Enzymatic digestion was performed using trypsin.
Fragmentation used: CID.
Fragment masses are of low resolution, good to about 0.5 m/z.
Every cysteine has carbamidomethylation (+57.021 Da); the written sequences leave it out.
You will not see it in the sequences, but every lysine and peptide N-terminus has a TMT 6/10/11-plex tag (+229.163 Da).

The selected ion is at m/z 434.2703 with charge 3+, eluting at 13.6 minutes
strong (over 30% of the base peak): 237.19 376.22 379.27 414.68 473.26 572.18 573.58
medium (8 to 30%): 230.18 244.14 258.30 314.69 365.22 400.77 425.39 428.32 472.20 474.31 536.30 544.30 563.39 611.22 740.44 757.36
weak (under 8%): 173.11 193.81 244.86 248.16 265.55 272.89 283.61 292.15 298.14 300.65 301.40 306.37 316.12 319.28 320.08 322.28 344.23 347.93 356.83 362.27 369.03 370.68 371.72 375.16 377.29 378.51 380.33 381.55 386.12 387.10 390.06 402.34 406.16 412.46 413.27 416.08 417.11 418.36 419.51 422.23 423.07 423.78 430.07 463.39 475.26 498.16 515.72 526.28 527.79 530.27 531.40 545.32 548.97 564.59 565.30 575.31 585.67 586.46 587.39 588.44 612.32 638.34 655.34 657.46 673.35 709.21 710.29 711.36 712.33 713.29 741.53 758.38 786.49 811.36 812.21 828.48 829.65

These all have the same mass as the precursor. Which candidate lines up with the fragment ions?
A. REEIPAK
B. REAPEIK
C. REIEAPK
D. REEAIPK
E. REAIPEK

Answer: C

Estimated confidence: 99%
Fragment ions:
237.19	y2 2+
258.30	b2 2+
314.69	b3 2+
376.22	y1
377.29	y1 isotope
379.27	b4 2+
414.68	b5 2+
428.32	p-H2O 3+
473.26	y2
474.31	y2 isotope
526.28	y3-H2O
544.30	y3
545.32	y3 isotope
611.22	b3-NH3
612.32	b3-NH3 isotope
673.35	y4
757.36	b4
758.38	b4 isotope
786.49	y5
828.48	b5
829.65	b5 isotope